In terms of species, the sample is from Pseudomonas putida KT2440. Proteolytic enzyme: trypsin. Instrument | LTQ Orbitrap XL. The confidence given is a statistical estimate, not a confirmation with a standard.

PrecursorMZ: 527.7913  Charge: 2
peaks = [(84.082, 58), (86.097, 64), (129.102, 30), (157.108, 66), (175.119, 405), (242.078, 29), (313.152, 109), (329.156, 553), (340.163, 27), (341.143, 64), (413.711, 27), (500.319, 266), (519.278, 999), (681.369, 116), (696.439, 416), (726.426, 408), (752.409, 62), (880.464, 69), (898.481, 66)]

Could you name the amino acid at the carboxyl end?
Arginine (R)

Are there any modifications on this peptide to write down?
No reportable modification.

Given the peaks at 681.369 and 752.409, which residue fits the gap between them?
With a residue mass of 71.037, alanine (A) matches the gap of 71.040.

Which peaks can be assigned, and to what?
prec-NH3++ = 519.278 | b3 = 329.156 | y7 = 726.426 | y1 = 175.119 | b7 = 681.369 | b9 = 880.464 | y1-H2O = 157.108 | y9 = 898.481 | int GDAP = 341.143 | immonium L/I = 86.097 | b8 = 752.409

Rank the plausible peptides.
RGDAPAIAQR
Assignment confidence: secure
Other contenders: n/a

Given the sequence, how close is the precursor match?
Theoretical m/z = 527.7912, thus error = +0.1 ppm.

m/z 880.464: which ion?
mz=880.464; ion=b9; description=the first 9 residues (RGDAPAIAQ), charge 1+

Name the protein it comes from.
Gamma-aminobutyrate permease (gabP-I, Q88R50), residues 317 to 326.

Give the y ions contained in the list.
y1, y7 and y9.